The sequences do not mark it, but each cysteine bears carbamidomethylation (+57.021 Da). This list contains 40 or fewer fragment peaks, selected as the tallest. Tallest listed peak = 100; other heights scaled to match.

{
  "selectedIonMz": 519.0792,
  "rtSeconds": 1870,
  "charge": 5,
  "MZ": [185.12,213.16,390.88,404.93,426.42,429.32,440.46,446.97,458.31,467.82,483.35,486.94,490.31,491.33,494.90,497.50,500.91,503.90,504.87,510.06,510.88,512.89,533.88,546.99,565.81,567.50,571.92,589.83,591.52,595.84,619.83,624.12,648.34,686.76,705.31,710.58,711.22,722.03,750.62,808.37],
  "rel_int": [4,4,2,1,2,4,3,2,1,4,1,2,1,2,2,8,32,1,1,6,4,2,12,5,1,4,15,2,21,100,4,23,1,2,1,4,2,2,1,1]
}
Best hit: VLIHAGGCANVVDHQGASPLHLAVR
Certainty: firm
Other possibilities: nothing close
Mods: only the fixed ones | Theoretical neutral mass: 2590.3551 Da | Explained intensity: 40% | Backbone bonds with an ion: 9 of 24 | Neutral mass: 2590.360 Da
Marked peaks: a2 (185.12), b2 (213.16), y12(3+) (429.32), y13(3+) (467.82), b10(2+) (497.50), y14(3+) (500.91), y15(3+) (533.88), b11(2+) (546.99), b17(3+) (567.50), y16(3+) (571.92), b6 (591.52), y21(3+) (710.58)

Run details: Mass spectrometer Orbitrap Fusion ETD, fragmentation CID. Fragments were measured at unit resolution, so match them within 0.5 m/z. Origin: chemical peptide synthesis.